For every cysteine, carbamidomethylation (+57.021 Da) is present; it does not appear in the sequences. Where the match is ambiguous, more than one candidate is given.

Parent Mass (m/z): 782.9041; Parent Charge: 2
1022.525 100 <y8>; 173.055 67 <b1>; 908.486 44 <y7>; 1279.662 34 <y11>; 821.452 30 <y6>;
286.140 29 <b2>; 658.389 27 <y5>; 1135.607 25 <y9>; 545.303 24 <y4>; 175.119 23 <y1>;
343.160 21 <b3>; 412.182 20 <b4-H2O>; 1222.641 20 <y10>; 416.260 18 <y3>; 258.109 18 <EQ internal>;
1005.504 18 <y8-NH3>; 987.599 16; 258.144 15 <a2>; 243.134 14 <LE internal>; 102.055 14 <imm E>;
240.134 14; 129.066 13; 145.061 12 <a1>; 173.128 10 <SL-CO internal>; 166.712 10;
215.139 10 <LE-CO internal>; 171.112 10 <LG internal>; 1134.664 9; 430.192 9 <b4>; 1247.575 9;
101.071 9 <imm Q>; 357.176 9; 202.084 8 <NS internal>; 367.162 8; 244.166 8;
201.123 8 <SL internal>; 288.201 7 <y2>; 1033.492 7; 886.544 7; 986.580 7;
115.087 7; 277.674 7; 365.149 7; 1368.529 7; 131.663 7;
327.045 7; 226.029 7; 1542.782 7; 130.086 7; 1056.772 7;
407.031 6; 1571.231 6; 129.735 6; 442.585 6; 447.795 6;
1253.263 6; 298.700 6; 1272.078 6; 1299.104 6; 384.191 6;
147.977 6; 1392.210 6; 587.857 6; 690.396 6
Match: (carb)-ELGSLNSYLEQLR - high, 99%
Mass error: +2.8 ppm
Protein match: Tripartite motif-containing protein 72 (TRIM72, Q6ZMU5)
Residues: 208-220
Taxon: Homo sapiens
Neutral mass: 1563.794 Da

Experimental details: Sample origin: Homo sapiens. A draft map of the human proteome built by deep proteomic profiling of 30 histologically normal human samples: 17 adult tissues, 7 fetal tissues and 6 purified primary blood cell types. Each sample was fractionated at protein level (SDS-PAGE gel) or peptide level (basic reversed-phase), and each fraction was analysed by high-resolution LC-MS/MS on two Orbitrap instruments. Conditions of this sample: clinical group: histologically normal; time: adult; material: esophagus; extract: basic reversed-phase peptide fractionation; method: basic reversed-phase fractionation, LTQ Orbitrap Velos; fraction: 15. The digest was prepared with trypsin. Fragmented using HCD.